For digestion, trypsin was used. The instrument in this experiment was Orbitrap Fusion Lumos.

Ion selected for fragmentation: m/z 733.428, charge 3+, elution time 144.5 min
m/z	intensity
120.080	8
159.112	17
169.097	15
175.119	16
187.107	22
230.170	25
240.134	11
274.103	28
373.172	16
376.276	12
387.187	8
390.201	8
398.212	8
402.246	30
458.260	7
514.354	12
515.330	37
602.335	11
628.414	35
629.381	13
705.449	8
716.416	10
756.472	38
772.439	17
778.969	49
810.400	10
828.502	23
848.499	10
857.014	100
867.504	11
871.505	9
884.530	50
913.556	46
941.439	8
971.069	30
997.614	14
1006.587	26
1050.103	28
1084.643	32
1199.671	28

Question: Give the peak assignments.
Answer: y1 +R at 175.12, y4 +GAV at 402.25, y5 +L at 515.33, y6 +L at 628.41, y7 +Q at 756.47, y8 +Q at 884.53, y9 +L at 997.61, y10 +S at 1084.64, y11 +D at 1199.67, y12 2+ +K[TMT6plex] at 778.97, y13 2+ +V at 828.50, y14 2+ +G at 857.01, y15 2+ +L at 913.56, y16 2+ +D at 971.07, y17 2+ +A at 1006.59, y18 2+ +S at 1050.10, b2 +VS at 187.11, b4 +AD at 373.17, y8-NH3 at 867.50, y14-NH3 2+ at 848.50, b2-H2O at 169.10, b3-H2O at 240.13, a2 at 159.11, int(SAD) at 274.10, int(SADL) at 387.19, int(GVK[TMT6plex]) at 514.35, int(GVK[TMT6plex]D) at 629.38, intact tag at 230.17

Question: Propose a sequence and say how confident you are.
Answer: VSADLGVK[TMT6plex]DSLQQLLGAVR [high, 99%]

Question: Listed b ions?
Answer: b2 and b4.

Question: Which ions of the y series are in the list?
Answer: y1, y4, y5, y6, y7, y8, y9, y10, y11, y12, y13, y14, y15, y16, y17 and y18.

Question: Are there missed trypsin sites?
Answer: Missed cleavages: 1; C-terminal to K8.